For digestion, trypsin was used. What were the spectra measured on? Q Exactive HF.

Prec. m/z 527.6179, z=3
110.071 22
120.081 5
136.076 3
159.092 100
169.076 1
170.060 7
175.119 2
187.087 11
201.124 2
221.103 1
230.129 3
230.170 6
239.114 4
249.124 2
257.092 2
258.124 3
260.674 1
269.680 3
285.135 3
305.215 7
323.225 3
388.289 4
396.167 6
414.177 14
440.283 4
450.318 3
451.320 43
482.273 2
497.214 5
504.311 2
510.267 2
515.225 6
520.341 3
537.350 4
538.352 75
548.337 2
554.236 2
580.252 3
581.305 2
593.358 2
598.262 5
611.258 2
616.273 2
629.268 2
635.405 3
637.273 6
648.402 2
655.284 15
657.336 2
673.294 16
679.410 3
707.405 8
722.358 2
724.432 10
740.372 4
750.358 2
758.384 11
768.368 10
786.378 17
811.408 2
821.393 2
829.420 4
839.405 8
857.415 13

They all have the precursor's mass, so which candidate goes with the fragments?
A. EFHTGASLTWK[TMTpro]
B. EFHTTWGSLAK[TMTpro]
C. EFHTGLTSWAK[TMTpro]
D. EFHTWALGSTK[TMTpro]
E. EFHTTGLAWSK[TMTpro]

E: EFHTTGLAWSK[TMTpro]. The number of matched b and y ions is 3 for A, 4 for B, 4 for C, 3 for D and 10 for E.

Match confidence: near certain, 99%
Interpreted peaks: 159.092 (Imm-W), 538.352 (y2), 451.320 (y1), 110.071 (Imm-H), 786.378 (b7), 673.294 (b6), 655.284 (b6-H2O), 414.177 (b3), 857.415 (b8), 758.384 (a7), 724.432 (y3), 768.368 (b7-H2O), 839.405 (b8-H2O), 707.405 (y3-NH3), 305.215 (tag ion), 396.167 (b3-H2O), 515.225 (b4), 120.081 (Imm-F), 598.262 (b5-H2O), 497.214 (b4-H2O), 239.114 (internal HT), 829.420 (a8), 230.129 (internal AW-CO), 520.341 (y2-H2O), 258.124 (internal AW), 285.135 (internal FH), 269.680 (y2 2+), 616.273 (b5), 249.124 (a2), 260.674 (y2-H2O 2+), 221.103 (internal HT-H2O)